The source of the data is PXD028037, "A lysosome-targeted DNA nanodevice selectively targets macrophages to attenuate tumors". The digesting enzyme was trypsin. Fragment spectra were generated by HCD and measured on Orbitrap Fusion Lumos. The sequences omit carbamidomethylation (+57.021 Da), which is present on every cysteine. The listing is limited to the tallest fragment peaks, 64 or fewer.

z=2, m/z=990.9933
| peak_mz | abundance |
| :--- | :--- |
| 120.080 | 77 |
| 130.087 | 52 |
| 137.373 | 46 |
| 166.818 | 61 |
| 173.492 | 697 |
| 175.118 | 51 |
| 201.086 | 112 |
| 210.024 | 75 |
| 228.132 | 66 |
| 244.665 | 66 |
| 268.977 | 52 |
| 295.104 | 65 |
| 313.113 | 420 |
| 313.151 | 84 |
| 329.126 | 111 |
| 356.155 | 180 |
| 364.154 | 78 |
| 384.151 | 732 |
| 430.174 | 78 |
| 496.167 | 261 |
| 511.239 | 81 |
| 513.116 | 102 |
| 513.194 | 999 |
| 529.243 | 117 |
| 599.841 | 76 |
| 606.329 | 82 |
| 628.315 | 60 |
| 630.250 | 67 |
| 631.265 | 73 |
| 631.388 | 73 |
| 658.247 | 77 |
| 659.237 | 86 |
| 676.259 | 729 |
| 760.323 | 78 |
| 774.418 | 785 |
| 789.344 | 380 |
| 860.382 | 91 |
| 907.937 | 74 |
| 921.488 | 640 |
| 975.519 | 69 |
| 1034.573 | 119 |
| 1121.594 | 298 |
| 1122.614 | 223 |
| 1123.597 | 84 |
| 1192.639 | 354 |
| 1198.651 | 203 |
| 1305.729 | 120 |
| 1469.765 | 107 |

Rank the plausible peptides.
(-17.03)-QSNAEYLASLFPACTVVK
Certainty: near certain, 99%
Lower-ranked matches: none found

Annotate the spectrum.
- y5, 606.329
- y7, 774.418
- y8, 921.488
- y9, 1034.573
- y10, 1121.594
- y11, 1192.639
- y12, 1305.729
- b3, 313.113
- b4, 384.151
- b5, 513.194
- b6, 676.259
- b7, 789.344
- b8, 860.382
- y1-NH3, 130.087
- b3-H2O, 295.104
- b5-NH3, 496.167
- b6-H2O, 658.247
- b6-NH3, 659.237
- a4, 356.155
- int(AE), 201.086
- int(PAC), 329.126
- int(AEY), 364.154
- int(PACT), 430.174
- int(PACTV), 529.243
- int(PACTVV), 628.315
- F immonium, 120.080

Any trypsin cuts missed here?
None were missed.

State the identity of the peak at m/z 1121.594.
That's y10 at m/z 1121.594, in other words the last 10 residues (SLFPACTVVK), charge 1+.